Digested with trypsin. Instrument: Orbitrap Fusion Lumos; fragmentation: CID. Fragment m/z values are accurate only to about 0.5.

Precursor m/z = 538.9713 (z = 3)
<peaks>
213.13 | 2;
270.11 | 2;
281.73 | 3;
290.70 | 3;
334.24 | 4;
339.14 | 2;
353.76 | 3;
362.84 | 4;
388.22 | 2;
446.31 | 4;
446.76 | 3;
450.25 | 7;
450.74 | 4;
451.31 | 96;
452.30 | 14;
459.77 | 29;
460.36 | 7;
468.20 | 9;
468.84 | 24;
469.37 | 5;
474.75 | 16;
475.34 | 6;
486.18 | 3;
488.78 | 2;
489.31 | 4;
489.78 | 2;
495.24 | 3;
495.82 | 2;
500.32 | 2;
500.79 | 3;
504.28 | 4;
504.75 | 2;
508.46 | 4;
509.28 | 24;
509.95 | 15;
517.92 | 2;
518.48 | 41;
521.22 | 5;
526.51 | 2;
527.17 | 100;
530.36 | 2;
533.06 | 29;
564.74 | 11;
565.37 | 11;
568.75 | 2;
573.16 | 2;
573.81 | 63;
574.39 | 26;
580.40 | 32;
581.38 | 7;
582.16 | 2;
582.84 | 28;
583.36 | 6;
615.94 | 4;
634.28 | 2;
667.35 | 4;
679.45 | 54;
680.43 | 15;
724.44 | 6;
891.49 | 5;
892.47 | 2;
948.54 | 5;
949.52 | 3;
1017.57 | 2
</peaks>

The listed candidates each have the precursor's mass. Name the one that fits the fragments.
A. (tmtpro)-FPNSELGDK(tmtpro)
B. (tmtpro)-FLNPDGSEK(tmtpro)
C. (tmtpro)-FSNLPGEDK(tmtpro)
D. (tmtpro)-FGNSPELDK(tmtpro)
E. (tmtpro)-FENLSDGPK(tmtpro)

Selected: B, (tmtpro)-FLNPDGSEK(tmtpro). Tally of matched b and y ions: 3 for A, 13 for B, 3 for C, 5 for D and 6 for E.

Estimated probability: 0.99
Interpreted peaks: 290.70 = y_2²⁺; 334.24 = y_3²⁺; 353.76 = y_4-H2O²⁺; 362.84 = y_4²⁺; 446.31 = b_5²⁺; 451.31 = y_1; 459.77 = y_6-H2O²⁺; 468.84 = y_6²⁺; 474.75 = b_6²⁺; 509.28 = b_7-H2O²⁺; 518.48 = b_7²⁺; 533.06 = parent-H2O³⁺; 565.37 = b_2; 580.40 = y_2; 581.38 = y_2 iso1; 667.35 = y_3; 679.45 = b_3; 680.43 = b_3 iso1; 724.44 = y_4; 891.49 = b_5; 892.47 = b_5 iso1; 948.54 = b_6; 949.52 = b_6 iso1